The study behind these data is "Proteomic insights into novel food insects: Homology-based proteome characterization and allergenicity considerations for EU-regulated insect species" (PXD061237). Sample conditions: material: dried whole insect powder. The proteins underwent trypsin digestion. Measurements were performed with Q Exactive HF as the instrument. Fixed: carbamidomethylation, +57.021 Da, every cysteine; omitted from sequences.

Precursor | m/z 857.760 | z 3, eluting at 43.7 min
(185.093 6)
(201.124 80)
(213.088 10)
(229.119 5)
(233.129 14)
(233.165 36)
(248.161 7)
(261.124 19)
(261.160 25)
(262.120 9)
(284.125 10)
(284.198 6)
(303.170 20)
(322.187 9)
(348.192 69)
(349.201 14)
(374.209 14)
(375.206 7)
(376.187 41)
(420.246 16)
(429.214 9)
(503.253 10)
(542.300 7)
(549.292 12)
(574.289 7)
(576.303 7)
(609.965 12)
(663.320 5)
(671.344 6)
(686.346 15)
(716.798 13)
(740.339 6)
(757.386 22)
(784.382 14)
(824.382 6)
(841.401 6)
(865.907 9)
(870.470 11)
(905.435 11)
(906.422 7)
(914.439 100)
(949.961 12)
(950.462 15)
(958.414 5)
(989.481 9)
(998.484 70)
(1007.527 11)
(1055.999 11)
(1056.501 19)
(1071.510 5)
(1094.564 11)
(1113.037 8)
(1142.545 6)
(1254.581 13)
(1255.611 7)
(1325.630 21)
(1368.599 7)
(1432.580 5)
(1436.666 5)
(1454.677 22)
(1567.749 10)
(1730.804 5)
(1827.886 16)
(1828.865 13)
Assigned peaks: {"y(2) +TK": 248.161, "y(4) +AT": 420.246, "y(5) +E": 549.292, "y(6) +H": 686.346, "y(7) +A": 757.386, "y(8) +I": 870.470, "y(9) +H": 1007.527, "y(10) +S": 1094.564, "y(11) +C": 1254.581, "y(12) +A": 1325.630, "y(12)++": 663.320, "y(13) +E": 1454.677, "y(14) +L": 1567.749, "y(14)++": 784.382, "y(15) +Y": 1730.804, "y(15)++": 865.907, "y(16) +P": 1827.886, "y(16)++": 914.439, "y(17)++ +A": 949.961, "y(18)++ +P": 998.484, "y(19)++ +D": 1055.999, "b(2) +SL": 201.124, "b(3) +F": 348.192, "b(5) +LD": 576.303, "y(13)-H2O": 1436.666, "y(16)-H2O++": 905.435, "y(18)-H2O++": 989.481, "DP-CO internal": 185.093, "DP internal": 213.088, "LD internal": 229.119, "PY-CO internal": 233.129, "LF-CO internal": 233.165, "PY internal": 261.124, "LF internal": 261.160, "DPA internal": 284.125, "HIA internal": 322.187, "PYL internal": 374.209, "FLD internal": 376.187, "PAPY internal": 429.214, "PYLE internal": 503.253, "PAPYL internal": 542.300, "PYLEA internal": 574.289, "PAPYLE internal": 671.344, "y(17)++ 13C": 950.462, "y(19)++ 13C": 1056.501}
ID: SLFLDPAPYLEACSHIAHEATTK
Certainty: firm, 99%
Elemental formula: C115H175N29O36S
Theoretical neutral mass: 2570.2475 Da
Intensity explained: 84%
Backbone bonds with an ion: 19 of 22
From protein: Apolipophorins (Q9U943)
Peptide ends: one end was not made by the enzyme
Order taken from the database: S1-L2, A20-T21, T22-K23